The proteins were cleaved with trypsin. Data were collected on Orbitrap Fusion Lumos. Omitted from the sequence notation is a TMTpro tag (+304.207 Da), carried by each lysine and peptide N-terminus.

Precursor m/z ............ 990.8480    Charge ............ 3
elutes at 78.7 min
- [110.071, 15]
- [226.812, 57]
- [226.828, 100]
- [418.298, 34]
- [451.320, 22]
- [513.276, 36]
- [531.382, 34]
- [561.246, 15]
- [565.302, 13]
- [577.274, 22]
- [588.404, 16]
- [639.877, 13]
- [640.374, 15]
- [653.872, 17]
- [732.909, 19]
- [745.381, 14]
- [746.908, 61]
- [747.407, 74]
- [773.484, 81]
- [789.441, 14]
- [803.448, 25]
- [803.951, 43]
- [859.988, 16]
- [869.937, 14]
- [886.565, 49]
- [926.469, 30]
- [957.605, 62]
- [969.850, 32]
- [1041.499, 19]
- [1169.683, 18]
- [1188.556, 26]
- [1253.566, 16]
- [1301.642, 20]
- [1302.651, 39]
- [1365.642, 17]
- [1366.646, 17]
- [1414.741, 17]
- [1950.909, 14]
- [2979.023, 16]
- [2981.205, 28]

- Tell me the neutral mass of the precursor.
  2969.522 Da, calculated as (m/z − 1.00728) × 3.

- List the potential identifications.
  LIGGQIAPDHGEILFDGENIPAM[Oxidation]SR 99%

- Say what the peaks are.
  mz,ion
110.07,immonium H
418.30,b1
513.28,y5-64
531.38,b2
577.27,y5
588.40,b3
653.87,b10^2
746.91,b12^2
747.41,b12^2 iso1
773.48,b5
803.45,b13^2
803.95,b13^2 iso1
859.99,b14^2
886.57,b6
926.47,y9-64
957.61,b7
1041.50,y10-64
1169.68,b9
1188.56,y11-64
1301.64,y12-64
1365.64,y12
1366.65,y12 iso1

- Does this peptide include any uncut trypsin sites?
  No, none.

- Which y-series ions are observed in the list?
  y5 and y12.

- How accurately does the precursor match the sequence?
  Calculation gives m/z 990.8487, hence an error of -0.7 ppm.